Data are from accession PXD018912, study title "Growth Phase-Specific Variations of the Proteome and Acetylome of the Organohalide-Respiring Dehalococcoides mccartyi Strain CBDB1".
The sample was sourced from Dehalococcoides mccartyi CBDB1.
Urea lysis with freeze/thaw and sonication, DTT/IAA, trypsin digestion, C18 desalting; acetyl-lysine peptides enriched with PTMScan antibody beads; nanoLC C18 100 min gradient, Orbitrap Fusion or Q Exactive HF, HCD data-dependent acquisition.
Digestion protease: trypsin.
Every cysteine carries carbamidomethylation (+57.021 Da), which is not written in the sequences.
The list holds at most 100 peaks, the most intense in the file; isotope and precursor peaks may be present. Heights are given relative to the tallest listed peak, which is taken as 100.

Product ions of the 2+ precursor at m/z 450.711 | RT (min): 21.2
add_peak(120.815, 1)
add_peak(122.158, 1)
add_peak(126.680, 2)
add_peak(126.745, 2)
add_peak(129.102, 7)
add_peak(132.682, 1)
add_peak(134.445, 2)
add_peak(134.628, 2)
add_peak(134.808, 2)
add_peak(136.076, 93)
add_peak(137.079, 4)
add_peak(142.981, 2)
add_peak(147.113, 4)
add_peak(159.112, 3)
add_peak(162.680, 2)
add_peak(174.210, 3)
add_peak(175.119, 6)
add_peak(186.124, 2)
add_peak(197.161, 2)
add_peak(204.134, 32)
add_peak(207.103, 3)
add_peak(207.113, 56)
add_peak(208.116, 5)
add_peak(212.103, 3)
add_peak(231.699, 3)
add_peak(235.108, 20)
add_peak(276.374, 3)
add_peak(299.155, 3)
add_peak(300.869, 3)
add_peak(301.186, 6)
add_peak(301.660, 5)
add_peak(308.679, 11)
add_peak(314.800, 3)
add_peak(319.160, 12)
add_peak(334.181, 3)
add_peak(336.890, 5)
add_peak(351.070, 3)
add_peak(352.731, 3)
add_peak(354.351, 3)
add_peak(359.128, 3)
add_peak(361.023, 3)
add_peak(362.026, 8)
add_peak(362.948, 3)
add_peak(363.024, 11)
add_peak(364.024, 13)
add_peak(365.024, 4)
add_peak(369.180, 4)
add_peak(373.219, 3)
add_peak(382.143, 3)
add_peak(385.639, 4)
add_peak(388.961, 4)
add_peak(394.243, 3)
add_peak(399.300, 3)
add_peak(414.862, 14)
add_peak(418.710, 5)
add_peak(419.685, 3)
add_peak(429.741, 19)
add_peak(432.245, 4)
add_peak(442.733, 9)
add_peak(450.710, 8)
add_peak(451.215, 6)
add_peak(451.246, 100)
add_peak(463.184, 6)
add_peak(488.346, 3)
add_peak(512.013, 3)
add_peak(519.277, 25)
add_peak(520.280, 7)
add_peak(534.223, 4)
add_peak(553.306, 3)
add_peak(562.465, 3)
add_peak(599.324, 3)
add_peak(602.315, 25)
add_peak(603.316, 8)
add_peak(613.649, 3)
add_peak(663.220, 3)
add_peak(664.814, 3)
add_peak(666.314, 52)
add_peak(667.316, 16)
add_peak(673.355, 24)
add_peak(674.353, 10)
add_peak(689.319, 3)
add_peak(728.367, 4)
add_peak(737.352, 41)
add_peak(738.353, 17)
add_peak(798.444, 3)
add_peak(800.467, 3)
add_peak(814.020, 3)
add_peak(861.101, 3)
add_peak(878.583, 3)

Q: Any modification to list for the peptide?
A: Yes (oxidation on M3).

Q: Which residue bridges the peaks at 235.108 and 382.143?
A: A residue mass of 147.035, that of methionine (M) with oxidation, matches the observed gap of 147.035.

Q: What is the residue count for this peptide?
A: Residue count: 8.

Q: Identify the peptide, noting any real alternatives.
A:
1. YAM[+15.9949]SLDGK [0.99]

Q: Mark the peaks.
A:
- 129.102: y1-H2O+
- 136.076: immonium Y
- 137.079: immonium Y isotope
- 147.113: y1+
- 186.124: y2-H2O+
- 204.134: y2+
- 207.113: a2+
- 208.116: a2+ isotope
- 235.108: b2+
- 319.160: y3+
- 369.180: y7++
- 382.143: b3+
- 418.710: precursor-CH4SO++
- 432.245: y4+
- 450.710: precursor++
- 451.215: precursor++ isotope
- 463.184: int. M[+15.9949]SLD
- 519.277: y5+
- 520.280: y5+ isotope
- 602.315: y6-CH4SO+
- 603.316: y6-CH4SO+ isotope
- 666.314: y6+
- 667.316: y6+ isotope
- 673.355: y7-CH4SO+
- 674.353: y7-CH4SO+ isotope
- 737.352: y7+
- 738.353: y7+ isotope

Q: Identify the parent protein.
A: Riboflavin biosynthesis protein RibD (ribD, A0A916NVJ8), residues 150 to 157.

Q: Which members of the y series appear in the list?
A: y1, y2, y3, y4, y5, y6 and y7.

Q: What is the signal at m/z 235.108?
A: m/z 235.108 corresponds to b2+, i.e. the first 2 residues (YA), charge 1+.